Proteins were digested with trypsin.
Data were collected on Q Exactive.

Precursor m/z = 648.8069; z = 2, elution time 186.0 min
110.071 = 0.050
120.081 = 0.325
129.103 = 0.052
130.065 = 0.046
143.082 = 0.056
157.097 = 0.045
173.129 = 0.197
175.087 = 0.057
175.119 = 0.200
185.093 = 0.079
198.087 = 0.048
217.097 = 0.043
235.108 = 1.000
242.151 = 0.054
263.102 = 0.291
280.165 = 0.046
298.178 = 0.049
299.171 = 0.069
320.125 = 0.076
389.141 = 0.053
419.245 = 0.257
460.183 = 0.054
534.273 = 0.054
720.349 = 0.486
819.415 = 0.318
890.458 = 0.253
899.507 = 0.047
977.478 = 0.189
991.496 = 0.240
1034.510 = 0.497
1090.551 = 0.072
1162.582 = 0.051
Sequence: DFGSAVWDMIR (prob. 0.99)
PTMs: none
Bonds covered: 8 of 10
Order not shown by the fragments: D1-F2, M9-I10
Marked peaks: imm. F = 120.081, y1 = 175.119, a2 = 235.108, b2 = 263.102, b3 = 320.125, b4-H2O = 389.141, y3 = 419.245, b5-H2O = 460.183, y4 = 534.273, y5 = 720.349, y6 = 819.415, y7 = 890.458, y8 = 977.478, y9 = 1034.510